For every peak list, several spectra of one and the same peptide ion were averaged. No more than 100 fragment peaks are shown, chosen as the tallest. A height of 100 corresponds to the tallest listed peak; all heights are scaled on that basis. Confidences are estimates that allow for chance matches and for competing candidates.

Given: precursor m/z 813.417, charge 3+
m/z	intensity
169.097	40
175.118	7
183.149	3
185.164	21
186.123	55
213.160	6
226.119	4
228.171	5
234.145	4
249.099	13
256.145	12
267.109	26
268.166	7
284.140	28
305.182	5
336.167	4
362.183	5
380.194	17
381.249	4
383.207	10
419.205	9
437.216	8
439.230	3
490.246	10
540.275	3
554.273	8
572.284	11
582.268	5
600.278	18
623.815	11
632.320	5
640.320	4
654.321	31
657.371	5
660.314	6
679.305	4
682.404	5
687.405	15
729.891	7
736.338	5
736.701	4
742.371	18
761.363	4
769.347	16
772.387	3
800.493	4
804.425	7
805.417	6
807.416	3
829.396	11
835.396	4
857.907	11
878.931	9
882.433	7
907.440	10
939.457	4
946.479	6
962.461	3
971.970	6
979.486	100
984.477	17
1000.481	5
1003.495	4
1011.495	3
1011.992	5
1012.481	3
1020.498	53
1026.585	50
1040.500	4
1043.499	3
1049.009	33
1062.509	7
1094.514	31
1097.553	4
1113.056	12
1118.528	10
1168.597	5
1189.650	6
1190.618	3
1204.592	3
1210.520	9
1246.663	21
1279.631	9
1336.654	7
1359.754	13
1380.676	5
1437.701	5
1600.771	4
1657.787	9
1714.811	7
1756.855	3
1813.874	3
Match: LVK(+58.01)PWVGGYTGKDPLDNTYTR (confidence 99%)
Formula: C111H168N28O34
Intensity explained: 37%
Cleavages seen: 16 of 20
Protein: Periplasmic oligopeptide-binding protein OppA (oppA, P23843)
Explained peaks: y8 = 979.486, y18++ = 1020.498, y9 = 1094.514, y5 = 654.321, a2 = 185.164, y6 = 769.347, y15++ = 829.396, y8++ = 490.246, int. PWV = 383.207, y16++ = 878.931, y15 = 1657.787, y11 = 1279.631, y7 = 882.433, y1 = 175.118, b2 = 213.160, int. PWVGGY = 660.314, y17++ = 971.970, y12 = 1380.676, y18-NH3++ = 1011.992, b3-H2O = 381.249, y11++ = 640.320, y14 = 1600.771, y10-H2O = 1204.592, y3 = 439.230, y18-H2O++ = 1011.495, p-H2O+++ = 807.416, y4 = 540.275, y8-NH3 = 962.461, y18-NH3++ isotope = 1012.481, y16 = 1756.855

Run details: Taxon: Escherichia coli. Frag. method: HCD.